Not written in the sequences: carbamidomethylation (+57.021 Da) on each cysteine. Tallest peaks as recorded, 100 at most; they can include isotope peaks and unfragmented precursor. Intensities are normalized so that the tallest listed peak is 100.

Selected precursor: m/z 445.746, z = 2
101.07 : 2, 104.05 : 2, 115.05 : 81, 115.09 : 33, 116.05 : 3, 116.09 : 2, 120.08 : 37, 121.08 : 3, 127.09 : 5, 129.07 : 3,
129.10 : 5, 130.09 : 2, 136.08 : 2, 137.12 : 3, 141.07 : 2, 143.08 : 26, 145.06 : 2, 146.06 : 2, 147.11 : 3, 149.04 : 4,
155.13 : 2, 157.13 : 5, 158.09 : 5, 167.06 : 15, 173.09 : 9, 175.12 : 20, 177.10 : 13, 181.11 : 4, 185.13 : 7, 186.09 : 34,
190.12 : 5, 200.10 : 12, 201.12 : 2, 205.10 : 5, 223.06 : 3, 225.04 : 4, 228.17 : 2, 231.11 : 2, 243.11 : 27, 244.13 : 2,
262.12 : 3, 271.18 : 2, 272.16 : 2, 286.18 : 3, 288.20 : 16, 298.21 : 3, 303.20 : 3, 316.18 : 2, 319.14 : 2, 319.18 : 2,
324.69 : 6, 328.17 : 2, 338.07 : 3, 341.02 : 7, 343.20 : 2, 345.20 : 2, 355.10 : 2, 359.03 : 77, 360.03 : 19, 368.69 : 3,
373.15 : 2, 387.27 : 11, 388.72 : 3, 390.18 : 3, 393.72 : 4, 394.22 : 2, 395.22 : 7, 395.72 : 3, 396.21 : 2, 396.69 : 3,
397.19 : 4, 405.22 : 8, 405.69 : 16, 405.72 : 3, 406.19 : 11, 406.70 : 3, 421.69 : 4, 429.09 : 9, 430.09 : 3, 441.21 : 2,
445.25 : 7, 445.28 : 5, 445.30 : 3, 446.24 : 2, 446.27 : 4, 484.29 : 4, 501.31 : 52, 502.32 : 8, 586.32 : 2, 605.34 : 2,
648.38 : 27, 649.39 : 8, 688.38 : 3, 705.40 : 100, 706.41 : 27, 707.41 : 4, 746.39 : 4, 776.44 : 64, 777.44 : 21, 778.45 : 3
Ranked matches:
#1 [Carbamyl]-AAGFNVLR: 0.99
Formula: C39H63N13O11
Calculated monoisotopic mass: 889.4770 Da
From protein: Heat shock 70 kDa protein 14 (HSPA14, Q0VDF9)
Protein's organism: Homo sapiens
Observed mass: 889.477 Da
Residues the ladder does not order: none
Assigned peaks:
mz,ion
101.07,AG-28 internal
115.05,b1
116.05,b1+i
120.08,Imm-F
121.08,Imm-F+i
129.07,AG internal
158.09,a2
175.12,y1
177.10,GF-28 internal
186.09,b2
205.10,GF internal
243.11,b3
262.12,FN internal
271.18,y2-17
288.20,y2
316.18,y5-17(2+)
319.14,GFN internal
324.69,y5(2+)
387.27,y3
388.72,y7(2+)
390.18,b4
484.29,y4-17
501.31,y4
502.32,y4+i
648.38,y5
649.39,y5+i
688.38,y6-17
705.40,y6
706.41,y6+i
707.41,y6+2i
776.44,y7
777.44,y7+i
778.45,y7+2i

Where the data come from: The sample comes from Homo sapiens. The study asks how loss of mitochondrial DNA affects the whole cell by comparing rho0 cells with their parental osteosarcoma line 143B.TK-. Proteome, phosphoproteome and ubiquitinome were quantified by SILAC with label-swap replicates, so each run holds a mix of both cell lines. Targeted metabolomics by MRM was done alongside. Conditions of this sample: material: cells; strain: 143B.TK- and its rho0 derivative (mixed); method: SILAC labelling, Q Exactive; silac mix: rho0 cells versus parental 143B.TK- cells. The protease here was trypsin. The fragmentation method was HCD.